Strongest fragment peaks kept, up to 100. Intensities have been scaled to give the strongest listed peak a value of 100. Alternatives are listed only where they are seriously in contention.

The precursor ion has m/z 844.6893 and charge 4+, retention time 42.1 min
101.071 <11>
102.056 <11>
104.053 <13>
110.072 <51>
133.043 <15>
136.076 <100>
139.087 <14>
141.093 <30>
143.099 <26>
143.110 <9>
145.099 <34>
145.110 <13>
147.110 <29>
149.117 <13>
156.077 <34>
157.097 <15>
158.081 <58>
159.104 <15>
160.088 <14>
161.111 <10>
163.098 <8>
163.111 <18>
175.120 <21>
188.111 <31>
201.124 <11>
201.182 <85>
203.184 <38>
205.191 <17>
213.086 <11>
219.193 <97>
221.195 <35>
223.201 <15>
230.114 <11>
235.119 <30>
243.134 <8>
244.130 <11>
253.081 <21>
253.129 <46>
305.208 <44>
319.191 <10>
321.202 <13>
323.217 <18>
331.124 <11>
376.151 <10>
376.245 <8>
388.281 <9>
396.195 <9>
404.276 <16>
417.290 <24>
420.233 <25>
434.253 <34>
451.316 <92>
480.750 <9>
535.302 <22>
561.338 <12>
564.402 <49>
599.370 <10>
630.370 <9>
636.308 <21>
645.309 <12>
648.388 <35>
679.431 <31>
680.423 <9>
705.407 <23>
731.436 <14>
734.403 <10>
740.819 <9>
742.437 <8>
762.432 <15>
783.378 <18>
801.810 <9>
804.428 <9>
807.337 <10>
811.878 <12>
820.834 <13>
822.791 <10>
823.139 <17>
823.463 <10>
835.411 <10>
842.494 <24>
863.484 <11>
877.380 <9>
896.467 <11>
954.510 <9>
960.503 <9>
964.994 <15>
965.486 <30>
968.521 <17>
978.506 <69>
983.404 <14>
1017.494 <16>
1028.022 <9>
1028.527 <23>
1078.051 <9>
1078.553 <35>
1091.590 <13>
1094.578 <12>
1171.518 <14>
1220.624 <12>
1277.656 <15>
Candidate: [iTRAQ8plex]-ETIGGTDLEGYGEK[iTRAQ8plex]DMTQYDLK[iTRAQ8plex]
How sure: very strong
Chemical formula: C126[13C]21H235N34[15N]3O50S
Calculated monoisotopic mass: 3374.7320 Da
Mass error: -1.2 ppm
Matched intensity: 31%
Bonds covered: 15 of 21
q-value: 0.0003
Neutral mass: 3374.728 Da
Order taken from the database: G12-Q18
Fragment assignments: y1 at 451.316, y2 at 564.402, y3 at 679.431, y4 at 842.494, y11++ at 968.521, y13++ at 1078.553, b1 at 434.253, b2 at 535.302, b3 at 648.388, b4 at 705.407, b5 at 762.432, b6 at 863.484, b7 at 978.506, b8 at 1091.590, b9 at 1220.624, b10 at 1277.656, b3-H2O at 630.370, b7-H2O at 960.503, internal-GGTD at 331.124, internal-GEK[iTRAQ8plex]D at 734.403, imm. Q at 101.071, imm. E at 102.056, imm. M at 104.053, imm. Y at 136.076

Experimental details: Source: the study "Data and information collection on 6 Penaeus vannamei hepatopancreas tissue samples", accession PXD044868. Sample origin: Penaeus vannamei. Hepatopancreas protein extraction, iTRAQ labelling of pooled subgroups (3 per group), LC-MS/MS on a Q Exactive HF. Experimental condition: material: hepatopancreas; treatment: white spot syndrome virus infection; time: 12 h post infection. Protein digestion was performed with trypsin. Instrument | Q Exactive HF.